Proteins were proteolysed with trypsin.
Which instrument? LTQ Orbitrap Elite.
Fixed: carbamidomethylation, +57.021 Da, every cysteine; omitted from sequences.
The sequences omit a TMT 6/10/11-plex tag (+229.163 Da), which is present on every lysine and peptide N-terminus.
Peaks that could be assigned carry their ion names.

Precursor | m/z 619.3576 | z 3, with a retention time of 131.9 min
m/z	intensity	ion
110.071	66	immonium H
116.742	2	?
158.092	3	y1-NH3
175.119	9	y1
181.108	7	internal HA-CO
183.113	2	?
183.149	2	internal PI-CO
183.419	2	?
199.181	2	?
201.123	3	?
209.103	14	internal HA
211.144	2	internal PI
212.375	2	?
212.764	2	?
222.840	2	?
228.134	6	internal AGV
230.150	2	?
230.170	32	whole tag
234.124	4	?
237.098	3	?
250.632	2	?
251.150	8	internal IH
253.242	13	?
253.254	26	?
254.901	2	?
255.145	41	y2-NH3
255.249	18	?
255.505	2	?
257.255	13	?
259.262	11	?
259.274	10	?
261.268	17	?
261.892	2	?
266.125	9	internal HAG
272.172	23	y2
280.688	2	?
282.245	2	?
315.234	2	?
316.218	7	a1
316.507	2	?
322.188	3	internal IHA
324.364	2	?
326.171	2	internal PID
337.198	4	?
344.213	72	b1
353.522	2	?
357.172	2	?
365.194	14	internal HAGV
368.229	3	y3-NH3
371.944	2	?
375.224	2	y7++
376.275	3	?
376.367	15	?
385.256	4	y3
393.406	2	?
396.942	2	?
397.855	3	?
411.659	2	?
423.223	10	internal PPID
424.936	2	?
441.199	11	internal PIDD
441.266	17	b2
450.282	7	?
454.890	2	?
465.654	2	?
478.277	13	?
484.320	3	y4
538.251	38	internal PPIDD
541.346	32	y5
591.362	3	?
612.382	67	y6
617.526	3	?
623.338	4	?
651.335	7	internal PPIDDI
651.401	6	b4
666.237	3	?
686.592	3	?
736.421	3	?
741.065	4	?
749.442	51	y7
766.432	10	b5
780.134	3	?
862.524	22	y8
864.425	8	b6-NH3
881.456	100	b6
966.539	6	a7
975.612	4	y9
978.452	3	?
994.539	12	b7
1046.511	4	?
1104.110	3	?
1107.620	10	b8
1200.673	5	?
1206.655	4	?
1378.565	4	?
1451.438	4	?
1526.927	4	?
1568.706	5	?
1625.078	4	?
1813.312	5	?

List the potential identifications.
NPPIDDIIHAGVIPR (confident, 99%)

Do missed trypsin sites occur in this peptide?
Zero.

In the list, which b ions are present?
b1, b2, b4, b5, b6, b7 and b8.